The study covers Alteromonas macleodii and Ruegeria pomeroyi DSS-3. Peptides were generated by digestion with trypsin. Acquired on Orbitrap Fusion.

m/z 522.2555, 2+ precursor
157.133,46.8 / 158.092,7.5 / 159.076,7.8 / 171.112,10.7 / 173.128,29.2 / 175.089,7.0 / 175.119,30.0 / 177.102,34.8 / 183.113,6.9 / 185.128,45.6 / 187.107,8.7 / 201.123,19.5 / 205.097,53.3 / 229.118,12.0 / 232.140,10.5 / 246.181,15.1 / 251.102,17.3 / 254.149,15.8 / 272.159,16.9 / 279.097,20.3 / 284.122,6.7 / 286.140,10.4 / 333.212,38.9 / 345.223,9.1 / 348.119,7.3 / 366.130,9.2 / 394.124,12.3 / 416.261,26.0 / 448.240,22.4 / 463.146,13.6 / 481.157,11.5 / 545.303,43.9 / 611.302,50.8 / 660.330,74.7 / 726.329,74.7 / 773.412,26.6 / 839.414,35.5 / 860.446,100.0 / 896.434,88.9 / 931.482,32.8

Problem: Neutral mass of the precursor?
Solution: With 1.00728 as the proton mass, (m/z − 1.00728) × 2 = 1042.496 Da.

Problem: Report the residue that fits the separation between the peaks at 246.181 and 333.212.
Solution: The difference is 87.031, which corresponds to serine (S), residue mass 87.032.

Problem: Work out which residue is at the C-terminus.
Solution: Lysine (K)

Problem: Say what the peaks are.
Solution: [(177.10, "a2"), (205.10, "b2"), (246.18, "y2"), (286.14, "internal-GLD"), (333.21, "y3"), (348.12, "internal-YDS-H2O"), (366.13, "internal-YDS"), (394.12, "internal-DYD"), (448.24, "y4"), (481.16, "internal-DYDS"), (611.30, "y5"), (726.33, "y6"), (839.41, "y7"), (896.43, "y8")]

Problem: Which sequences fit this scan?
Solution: FGLDYDSVK
Certainty: 99%
Probable second peptide in the scan: LASLDEALGR/2 at m/z 522.79, with y1 175.12, b2 185.13, y2 232.14, b3 272.16, y3 345.22, y4 416.26, y5 545.30, y6 660.33, y7 773.41, y8 860.45, y9 931.48